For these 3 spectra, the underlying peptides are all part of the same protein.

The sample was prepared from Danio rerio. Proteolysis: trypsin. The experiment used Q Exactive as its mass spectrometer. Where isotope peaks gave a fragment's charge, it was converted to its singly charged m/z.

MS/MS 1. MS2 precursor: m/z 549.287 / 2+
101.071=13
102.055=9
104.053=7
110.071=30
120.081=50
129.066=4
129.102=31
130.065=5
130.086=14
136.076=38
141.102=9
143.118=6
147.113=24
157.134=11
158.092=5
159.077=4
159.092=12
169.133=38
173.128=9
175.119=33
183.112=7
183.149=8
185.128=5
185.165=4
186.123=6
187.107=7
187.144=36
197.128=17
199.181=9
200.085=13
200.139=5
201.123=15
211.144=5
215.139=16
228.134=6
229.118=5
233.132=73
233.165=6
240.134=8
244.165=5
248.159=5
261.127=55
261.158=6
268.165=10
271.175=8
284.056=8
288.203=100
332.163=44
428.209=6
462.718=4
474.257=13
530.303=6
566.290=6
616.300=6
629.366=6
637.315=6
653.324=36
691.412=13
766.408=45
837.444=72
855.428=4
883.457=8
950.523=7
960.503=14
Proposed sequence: M(ox)LAISYDIR (99%)
Labelled peaks: 175.119 [y1+] | 288.203 [y2+] | 566.290 [y4+] | 653.324 [y5+] | 766.408 [y6+] | 837.444 [y7+] | 950.523 [y8+] | 261.127 [b2+] | 332.163 [b3+] | 158.092 [y1-NH3+] | 271.175 [y2-NH3+] | 197.128 [b2-CH4SO+] | 268.165 [b3-CH4SO+] | 233.132 [a2+] | 157.134 [internal LA-CO] | 173.128 [internal IS-CO] | 183.112 [internal IS-H2O] | 185.128 [internal LA] | 201.123 [internal IS] | 229.118 [internal DI] | 104.053 [M immonium] | 136.076 [Y immonium]

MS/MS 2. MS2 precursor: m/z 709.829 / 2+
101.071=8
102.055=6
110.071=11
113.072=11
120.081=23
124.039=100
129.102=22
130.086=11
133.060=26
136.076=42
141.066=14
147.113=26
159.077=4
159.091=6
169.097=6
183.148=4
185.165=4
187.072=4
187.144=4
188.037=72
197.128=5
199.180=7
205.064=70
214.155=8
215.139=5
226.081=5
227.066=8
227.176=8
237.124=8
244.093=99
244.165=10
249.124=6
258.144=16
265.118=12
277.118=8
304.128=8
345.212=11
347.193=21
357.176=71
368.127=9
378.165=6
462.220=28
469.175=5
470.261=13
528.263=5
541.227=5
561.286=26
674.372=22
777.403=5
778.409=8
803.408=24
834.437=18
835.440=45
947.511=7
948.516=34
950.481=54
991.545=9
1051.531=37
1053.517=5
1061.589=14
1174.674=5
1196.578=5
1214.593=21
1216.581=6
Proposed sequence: GM(ox)YTFEIVDAEK (99%)
Labelled peaks: 147.113 [y1+] | 347.193 [y3+] | 462.220 [y4+] | 561.286 [y5+] | 674.372 [y6+] | 803.408 [y7+] | 950.481 [y8+] | 1051.531 [y9+] | 1214.593 [y10+] | 205.064 [b2+] | 368.127 [b3+] | 469.175 [b4+] | 129.102 [y1-H2O+] | 130.086 [y1-NH3+] | 258.144 [y2-H2O+] | 1196.578 [y10-H2O+] | 141.066 [b2-CH4SO+] | 304.128 [b3-CH4SO+] | 378.165 [internal TFE] | 541.227 [internal YTFE] | 102.055 [E immonium] | 120.081 [F immonium] | 136.076 [Y immonium]

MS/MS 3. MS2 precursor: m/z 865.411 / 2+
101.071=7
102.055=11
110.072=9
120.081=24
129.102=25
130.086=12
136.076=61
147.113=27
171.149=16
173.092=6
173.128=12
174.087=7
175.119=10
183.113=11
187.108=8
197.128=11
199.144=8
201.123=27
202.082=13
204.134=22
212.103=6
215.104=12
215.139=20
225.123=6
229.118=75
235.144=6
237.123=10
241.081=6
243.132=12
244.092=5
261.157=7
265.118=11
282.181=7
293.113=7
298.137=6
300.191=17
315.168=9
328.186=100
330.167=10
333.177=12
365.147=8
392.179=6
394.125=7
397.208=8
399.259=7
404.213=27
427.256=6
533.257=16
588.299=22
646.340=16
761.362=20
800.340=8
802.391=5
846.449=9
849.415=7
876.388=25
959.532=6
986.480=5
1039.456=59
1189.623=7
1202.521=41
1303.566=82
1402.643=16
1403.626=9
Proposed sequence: LDVVTYYDDLEAEGK (99%)
Labelled peaks: 147.113 [y1+] | 204.134 [y2+] | 333.177 [y3+] | 404.213 [y4+] | 533.257 [y5+] | 646.340 [y6+] | 761.362 [y7+] | 876.388 [y8+] | 1039.456 [y9+] | 1202.521 [y10+] | 1303.566 [y11+] | 1402.643 [y12+] | 229.118 [b2+] | 328.186 [b3+] | 427.256 [b4+] | 129.102 [y1-H2O+] | 130.086 [y1-NH3+] | 187.108 [y2-NH3+] | 315.168 [y3-H2O+] | 201.123 [a2+] | 300.191 [a3+] | 399.259 [a4+] | 171.149 [internal VV-CO] | 199.144 [internal VV] | 215.104 [internal DV] | 215.139 [internal LE-CO] | 225.123 [internal LE-H2O] | 237.123 [internal TY-CO] | 243.132 [internal LE] | 265.118 [internal TY] | 394.125 [internal YDD] | 102.055 [E immonium] | 136.076 [Y immonium]

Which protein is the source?
Myomesin-2 isoform X1 (myom2b, A0AC58H3X5).

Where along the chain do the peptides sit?
LDVVTYYDDLEAEGK (452-466), MLAISYDIR (963-971), GMYTFEIVDAEK (1259-1270).

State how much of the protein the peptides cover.
Coverage by residue: 36 of 1465 (2%).